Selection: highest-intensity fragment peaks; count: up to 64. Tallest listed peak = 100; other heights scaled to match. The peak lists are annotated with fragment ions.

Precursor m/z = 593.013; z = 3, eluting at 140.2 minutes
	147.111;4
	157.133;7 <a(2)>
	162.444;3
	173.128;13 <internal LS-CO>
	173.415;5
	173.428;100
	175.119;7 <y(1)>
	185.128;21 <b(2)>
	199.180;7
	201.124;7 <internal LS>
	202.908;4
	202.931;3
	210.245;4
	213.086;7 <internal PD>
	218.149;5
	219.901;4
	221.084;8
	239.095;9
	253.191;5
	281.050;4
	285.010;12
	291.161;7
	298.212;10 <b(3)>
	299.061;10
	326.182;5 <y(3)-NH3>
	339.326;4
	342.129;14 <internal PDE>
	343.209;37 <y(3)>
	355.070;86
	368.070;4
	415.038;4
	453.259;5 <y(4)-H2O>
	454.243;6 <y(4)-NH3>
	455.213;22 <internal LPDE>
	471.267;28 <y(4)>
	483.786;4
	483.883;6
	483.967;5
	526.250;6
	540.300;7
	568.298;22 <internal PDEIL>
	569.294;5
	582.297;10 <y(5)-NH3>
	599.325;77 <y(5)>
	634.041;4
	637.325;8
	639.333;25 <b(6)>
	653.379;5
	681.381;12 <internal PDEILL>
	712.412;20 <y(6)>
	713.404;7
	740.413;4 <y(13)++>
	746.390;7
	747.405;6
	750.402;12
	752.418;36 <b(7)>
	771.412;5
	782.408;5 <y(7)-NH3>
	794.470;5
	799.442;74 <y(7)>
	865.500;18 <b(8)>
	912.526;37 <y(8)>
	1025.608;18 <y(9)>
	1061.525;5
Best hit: LALPDEILLSIQQPAR
Confidence in the match: 99%
PTMs: none
Elemental formula: C80H137N21O24
Theoretical neutral mass: 1776.0145 Da
Intensity explained: 58%
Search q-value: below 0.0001
From protein: TIGR03960 family B12-binding radical SAM protein (GPL26_20575, A0AA41FJG3)
Taxon: Enterocloster citroniae
Residues the ladder does not order: L1-A2, P4-E6, P14-A15

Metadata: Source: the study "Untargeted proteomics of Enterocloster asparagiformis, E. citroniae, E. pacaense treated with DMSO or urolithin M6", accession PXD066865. Sample conditions: material: cell lysate; treatment: vehicle (DMSO); time: 4 h. Cleavage enzyme: trypsin. Run on Orbitrap Fusion.